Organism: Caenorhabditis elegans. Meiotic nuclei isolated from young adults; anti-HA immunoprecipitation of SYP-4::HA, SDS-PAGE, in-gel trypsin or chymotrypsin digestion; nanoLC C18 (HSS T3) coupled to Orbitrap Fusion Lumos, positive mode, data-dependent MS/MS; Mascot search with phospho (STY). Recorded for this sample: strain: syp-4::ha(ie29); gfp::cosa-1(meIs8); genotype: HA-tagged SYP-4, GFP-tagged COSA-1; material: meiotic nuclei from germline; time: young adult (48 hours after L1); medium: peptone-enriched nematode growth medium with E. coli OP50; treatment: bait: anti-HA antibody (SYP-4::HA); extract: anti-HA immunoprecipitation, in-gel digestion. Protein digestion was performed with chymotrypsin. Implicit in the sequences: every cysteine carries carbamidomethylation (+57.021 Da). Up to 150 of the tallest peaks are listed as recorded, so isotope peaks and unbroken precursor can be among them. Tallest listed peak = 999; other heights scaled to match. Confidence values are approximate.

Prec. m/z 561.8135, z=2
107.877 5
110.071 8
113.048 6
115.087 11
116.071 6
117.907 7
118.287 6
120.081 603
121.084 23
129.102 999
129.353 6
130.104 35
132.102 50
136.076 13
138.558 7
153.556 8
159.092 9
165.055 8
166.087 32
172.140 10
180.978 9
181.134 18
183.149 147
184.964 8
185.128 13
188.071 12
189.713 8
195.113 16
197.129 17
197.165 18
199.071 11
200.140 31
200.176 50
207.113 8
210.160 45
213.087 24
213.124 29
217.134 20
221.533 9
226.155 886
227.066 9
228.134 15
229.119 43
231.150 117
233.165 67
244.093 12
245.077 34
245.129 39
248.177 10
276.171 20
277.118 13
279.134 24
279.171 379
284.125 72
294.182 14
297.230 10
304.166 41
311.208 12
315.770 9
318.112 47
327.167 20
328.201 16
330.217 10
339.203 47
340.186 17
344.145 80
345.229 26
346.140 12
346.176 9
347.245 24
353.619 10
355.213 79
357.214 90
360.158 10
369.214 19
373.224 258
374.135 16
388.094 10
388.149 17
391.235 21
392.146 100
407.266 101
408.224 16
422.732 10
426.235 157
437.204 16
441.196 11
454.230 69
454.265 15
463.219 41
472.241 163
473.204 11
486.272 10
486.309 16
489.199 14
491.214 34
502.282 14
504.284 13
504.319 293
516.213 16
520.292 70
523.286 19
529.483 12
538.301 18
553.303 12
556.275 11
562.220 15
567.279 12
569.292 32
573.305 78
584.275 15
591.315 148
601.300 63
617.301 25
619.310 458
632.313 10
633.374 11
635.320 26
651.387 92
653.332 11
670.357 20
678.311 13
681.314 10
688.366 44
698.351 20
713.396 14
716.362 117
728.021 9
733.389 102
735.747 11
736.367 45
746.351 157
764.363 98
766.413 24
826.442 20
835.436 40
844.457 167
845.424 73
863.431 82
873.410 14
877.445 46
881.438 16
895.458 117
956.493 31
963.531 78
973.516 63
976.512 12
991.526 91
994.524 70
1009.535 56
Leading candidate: KVEDFPKFL
Est. probability: 99%
Alternatives: none
Modified residues: none; Chemical formula: C55H83N11O14; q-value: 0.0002; Order not fixed by the main ion series: none
Annotation: immonium F at 120.081 | immonium F isotope at 121.084 | y1 at 132.102 | a2 at 200.176 | b2-H2O at 210.160 | y2 at 279.171 | b3-H2O at 339.203 | b3-NH3 at 340.186 | int(VED) at 344.145 | b3 at 357.214 | int(DFP) at 360.158 | int(FPK) at 373.224 | int(EDF-H2O) at 374.135 | int(EDF) at 392.146 | y3 at 407.266 | b7++ at 422.732 | b4-H2O at 454.230 | b4 at 472.241 | y4-H2O at 486.309 | int(EDFP) at 489.199 | int(VEDF) at 491.214 | y4 at 504.319 | int(FPKF) at 520.292 | precursor-NH3++ at 553.303 | a5 at 591.315 | b5-H2O at 601.300 | b5 at 619.310 | y5 at 651.387 | a6 at 688.366 | b6-H2O at 698.351 | b6 at 716.362 | y6 at 766.413 | b7-H2O at 826.442 | b7 at 844.457 | y7-H2O at 877.445 | y7 at 895.458 | a8 at 963.531 | b8-H2O at 973.516 | y8-H2O at 976.512 | b8 at 991.526 | y8 at 994.524